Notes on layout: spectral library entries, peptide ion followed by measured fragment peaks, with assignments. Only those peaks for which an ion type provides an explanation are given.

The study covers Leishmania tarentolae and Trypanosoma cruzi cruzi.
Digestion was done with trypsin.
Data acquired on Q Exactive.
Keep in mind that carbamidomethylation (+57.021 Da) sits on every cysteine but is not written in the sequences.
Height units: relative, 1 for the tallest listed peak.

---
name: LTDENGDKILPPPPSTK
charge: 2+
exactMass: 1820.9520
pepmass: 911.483
m_z: [129.10, 130.09, 147.11, 187.14, 195.11, 215.14, 217.08, 245.08, 248.16, 312.16, 330.17, 335.19, 359.12, 414.23, 416.14, 432.25, 459.21, 460.17, 511.29, 529.30, 573.25, 608.34, 613.24, 626.35, 705.39, 723.40, 745.30, 836.49, 855.39, 856.37, 873.40, 949.57, 968.47, 986.48, 1071.56, 1077.67, 1081.56, 1082.54, 1083.54, 1099.57, 1196.62, 1293.68, 1363.76, 1390.73, 1391.74]
I: [0.081, 0.052, 0.063, 0.062, 0.033, 0.051, 0.028, 0.051, 0.093, 0.034, 0.046, 0.026, 0.024, 0.022, 0.029, 0.167, 0.033, 0.025, 0.037, 0.410, 0.031, 0.024, 0.032, 0.385, 0.064, 1.000, 0.064, 0.141, 0.023, 0.029, 0.049, 0.061, 0.092, 0.143, 0.030, 0.034, 0.031, 0.043, 0.045, 0.255, 0.049, 0.051, 0.031, 0.024, 0.024]
annotation: ["y1-H2O", "y1-NH3", "y1", "a2", "int(PP)", "b2", "int(TD)", "int(DE)", "y2", "b3-H2O", "b3", "y3", "int(DEN)", "y4-H2O", "int(DENG)", "y4", "b4", "int(TDEN)", "y5-H2O", "y5", "b5", "y6-H2O", "b6-NH3", "y6", "y7-H2O", "y7", "b7", "y8", "b8-H2O", "b8-NH3", "b8", "y9", "b9-H2O", "b9", "a10", "y10", "b10-H2O", "b10-NH3", "b10-NH3 iso1", "b10", "b11", "b12", "y13", "b13", "b13 iso1"]
Match confidence: secure, 99%

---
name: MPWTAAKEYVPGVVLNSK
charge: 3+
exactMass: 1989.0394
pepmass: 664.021
m_z: [147.11, 155.08, 159.09, 201.11, 216.13, 229.10, 234.15, 254.15, 256.14, 265.12, 284.14, 293.11, 331.16, 348.19, 353.22, 385.19, 407.25, 415.18, 458.23, 461.27, 466.30, 516.23, 520.28, 527.26, 560.34, 580.35, 587.27, 658.31, 659.41, 716.43, 786.40, 795.46, 796.46, 813.48, 897.43, 912.54, 915.45, 921.49, 930.01, 1075.62, 1078.50, 1177.56, 1204.66]
I: [0.046, 0.222, 0.190, 0.172, 0.036, 0.091, 0.090, 0.161, 0.067, 0.074, 0.140, 0.071, 0.055, 0.196, 0.172, 0.090, 0.200, 0.115, 0.029, 0.205, 0.052, 0.067, 0.049, 0.070, 0.189, 0.038, 0.051, 0.075, 0.061, 0.254, 0.030, 0.049, 0.071, 1.000, 0.046, 0.067, 0.072, 0.032, 0.036, 0.043, 0.114, 0.086, 0.031]
annotation: ["y1", "int(PG)", "imm(W)", "a2", "y2-H2O", "b2", "y2", "int(VPG)", "int(PW-CO)", "int(EY-CO)", "int(PW)", "int(EY)", "y3-NH3", "y3", "int(VPGV)", "b7-NH3++", "y8++", "b3", "b8++", "y4", "int(PGVVL)", "b4", "int(KEYV)", "int(PWTAA)", "y5", "int(PGVVLN)", "b5", "b6", "y6", "y7", "b7", "y8-H2O", "y8-NH3", "y8", "b8-H2O", "y9", "b8", "y17-NH3++", "y17++", "y10", "b9", "b10", "y11"]
Match confidence: secure, 99%

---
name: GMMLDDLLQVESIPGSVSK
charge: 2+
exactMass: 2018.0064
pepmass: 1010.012
m_z: [161.07, 189.07, 217.14, 229.12, 234.14, 242.11, 245.13, 320.11, 333.21, 341.18, 344.14, 360.16, 405.20, 420.24, 428.21, 433.19, 457.23, 475.19, 477.27, 548.22, 556.31, 574.32, 645.23, 663.25, 687.40, 748.34, 774.43, 776.33, 871.41, 885.46, 889.42, 903.48, 1002.54, 1017.47, 1112.60, 1113.58, 1116.54, 1130.60, 1243.69, 1356.77, 1471.81, 1586.82, 1699.91]
I: [0.026, 0.039, 0.016, 0.013, 0.064, 0.017, 0.014, 0.110, 0.033, 0.048, 0.055, 0.031, 0.018, 0.021, 0.026, 0.034, 0.026, 0.041, 0.026, 0.026, 0.057, 1.000, 0.031, 0.042, 0.068, 0.018, 0.100, 0.082, 0.012, 0.024, 0.052, 0.155, 0.166, 0.022, 0.024, 0.062, 0.025, 0.142, 0.137, 0.039, 0.036, 0.063, 0.019]
annotation: ["a2", "b2", "int(ML-CO)", "int(LD)", "y2", "int(PGS)", "int(ML)", "b3", "y3", "int(PGSV)", "int(LDD)", "int(MLD)", "a4", "y4", "int(PGSVS)", "b4", "int(LDDL)", "int(MLDD)", "y5", "b5", "y6-H2O", "y6", "b6-H2O", "b6", "y7", "a7", "y8", "b7", "b8-H2O", "y9-H2O", "b8", "y9", "y10", "b9", "y11-H2O", "y11-NH3", "b10", "y11", "y12", "y13", "y14", "y15", "y16"]
Match confidence: secure, 99%